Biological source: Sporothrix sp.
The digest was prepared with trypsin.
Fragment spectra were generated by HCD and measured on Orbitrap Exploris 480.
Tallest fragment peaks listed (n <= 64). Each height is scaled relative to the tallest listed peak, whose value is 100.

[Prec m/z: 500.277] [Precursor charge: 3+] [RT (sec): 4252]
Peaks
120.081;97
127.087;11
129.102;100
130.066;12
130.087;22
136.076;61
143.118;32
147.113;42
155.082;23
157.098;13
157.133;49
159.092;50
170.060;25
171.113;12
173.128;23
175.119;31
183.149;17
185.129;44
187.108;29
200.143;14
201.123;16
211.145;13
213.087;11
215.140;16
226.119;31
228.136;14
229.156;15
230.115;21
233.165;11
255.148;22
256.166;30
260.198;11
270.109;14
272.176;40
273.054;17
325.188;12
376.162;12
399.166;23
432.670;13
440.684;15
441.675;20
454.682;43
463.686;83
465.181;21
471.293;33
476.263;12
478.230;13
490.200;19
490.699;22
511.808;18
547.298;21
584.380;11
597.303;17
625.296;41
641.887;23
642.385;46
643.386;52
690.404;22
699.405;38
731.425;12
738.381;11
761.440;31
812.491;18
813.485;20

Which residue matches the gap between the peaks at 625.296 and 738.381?
Difference 113.085, in line with leucine or isoleucine (L/I) (residue mass 113.084).

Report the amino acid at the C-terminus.
K (lysine).

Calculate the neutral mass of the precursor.
By the relation M = (m/z − 1.00728) × 3, M is 1497.809 Da.

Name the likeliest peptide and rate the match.
KYDAFIASETLIK (confidence 0.99)

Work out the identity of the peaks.
imm(F) (120.081), y(1)-H2O (129.102), y(1)-NH3 (130.087), imm(Y) (136.076), y(1) (147.113), y(4)-NH3^2 (229.156), y(2) (260.198), b(4) (478.230), a(5) (597.303), b(5) (625.296), y(6) (690.404), b(6) (738.381), y(7) (761.440)

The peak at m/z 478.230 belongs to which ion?
m/z 478.230 is identified as b(4), representing the first 4 residues (KYDA), charge 1+.